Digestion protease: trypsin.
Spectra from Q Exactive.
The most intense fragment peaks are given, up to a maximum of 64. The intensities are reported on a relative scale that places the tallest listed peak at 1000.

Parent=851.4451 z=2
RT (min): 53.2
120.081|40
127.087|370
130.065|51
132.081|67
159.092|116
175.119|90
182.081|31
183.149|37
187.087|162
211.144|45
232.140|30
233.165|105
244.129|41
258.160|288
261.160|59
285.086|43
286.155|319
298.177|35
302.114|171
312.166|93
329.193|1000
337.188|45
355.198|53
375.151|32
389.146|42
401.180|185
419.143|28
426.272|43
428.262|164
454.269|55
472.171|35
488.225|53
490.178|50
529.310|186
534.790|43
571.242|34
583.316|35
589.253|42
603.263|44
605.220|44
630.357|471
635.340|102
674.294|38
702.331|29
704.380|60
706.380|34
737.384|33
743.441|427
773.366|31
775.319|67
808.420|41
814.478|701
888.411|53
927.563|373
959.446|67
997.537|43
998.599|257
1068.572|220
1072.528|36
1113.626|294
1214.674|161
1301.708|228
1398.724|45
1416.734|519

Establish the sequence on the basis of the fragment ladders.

Precursor: m/z 851.4451; charge: 2+; neutral mass: 1700.876 Da.

Reading the y ions from the C-terminus, with water plus a proton (19.018) as the start:
y1 175.119: +156.101 = R
y2 232.140: +57.021 = G
y3 329.193: +97.053 = P
y4 428.262: +99.069 = V
y5 529.310: +101.048 = T
y6 630.357: +101.047 = T
y7 743.441: +113.084 = L/I
y8 814.478: +71.037 = A
y9 927.563: +113.085 = L/I
y10 998.599: +71.036 = A
y11 1113.626: +115.027 = D
y12 1214.674: +101.048 = T
y13 1301.708: +87.034 = S
y14 1416.734: +115.026 = D
Spacing between the final y ion and MH+: 285.15 = possibly E + R, or V + W

b-ion ladder, read starting at the N-terminus, from a single proton (1.007):
b2 286.155: +285.148 = possibly E + R, or V + W
b3 401.180: +115.025 = D
b(n) 775.319: +374.139 = a stretch that the mass alone does not identify
b(n) 888.411: +113.092 = L/I
b(n) 959.446: +71.035 = A
b(n) 1072.528: +113.082 = L/I

Together the steps give [gap 285.148]DSTDALALTTVPGR, with each open stretch written as its mass. Mass does not tell L from I, so L stands for either.

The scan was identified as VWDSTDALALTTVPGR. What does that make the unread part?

285.148 Da is VW, whose residues add up to 285.148.
The peptide's calculated mass is 1700.873 Da.

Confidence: 99%
Ion assignments:
- 175.119: y1
- 232.140: y2
- 329.193: y3
- 428.262: y4
- 529.310: y5
- 630.357: y6
- 743.441: y7
- 814.478: y8
- 927.563: y9
- 998.599: y10
- 1113.626: y11
- 1214.674: y12
- 1301.708: y13
- 1416.734: y14
- 286.155: b2
- 401.180: b3
- 775.319: b7
- 888.411: b8
- 959.446: b9
- 1072.528: b10
- 312.166: y3-NH3
- 1398.724: y14-H2O
- 258.160: a2
- 298.177: int TVP
- 302.114: int WD
- 355.198: int TVPG
- 375.151: int STDA
- 389.146: int WDS
- 419.143: int DSTD
- 159.092: imm. W
Probably mixed in: FIADKEPPVAPLSGVY (2+, m/z 851.96): y1 182.081, b2 261.160, y6 635.340, y7 706.380, b9 997.537, b10 1068.572